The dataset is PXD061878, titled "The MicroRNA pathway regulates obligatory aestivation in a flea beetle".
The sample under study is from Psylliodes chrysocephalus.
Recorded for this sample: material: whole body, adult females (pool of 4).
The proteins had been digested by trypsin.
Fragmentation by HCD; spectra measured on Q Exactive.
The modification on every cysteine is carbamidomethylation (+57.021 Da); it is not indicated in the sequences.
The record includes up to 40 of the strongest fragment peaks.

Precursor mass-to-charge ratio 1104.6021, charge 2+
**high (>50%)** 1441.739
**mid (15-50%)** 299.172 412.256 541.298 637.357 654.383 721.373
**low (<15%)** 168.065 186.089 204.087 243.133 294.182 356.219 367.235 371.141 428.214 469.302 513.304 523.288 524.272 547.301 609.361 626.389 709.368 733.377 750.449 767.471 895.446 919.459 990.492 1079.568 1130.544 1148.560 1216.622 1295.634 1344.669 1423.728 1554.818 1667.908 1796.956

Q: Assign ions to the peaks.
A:
294.182: y2 +FK
523.288: y5 +ASA
709.368: y6 +W
895.446: y7 +W
1079.568: y9 +AL
1216.622: y10 +H
1441.739: y13 +PGA
721.373: y13^2+
1554.818: y14 +I
1667.908: y15 +L
1796.956: y16 +E
186.089: b2 +AN
299.172: b3 +I
412.256: b4 +L
541.298: b5 +E
654.383: b6 +L
767.471: b7 +I
1423.728: y13-H2O
524.272: b5-NH3
637.357: b6-NH3
513.304: a5
626.389: a6
243.133: int(LE)
356.219: int(ILE)
469.302: int(ILEL)
547.301: int(PGAHAL)

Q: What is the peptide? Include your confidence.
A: ANILELIPGAHALWWASAFK
Reliability: very high, 99%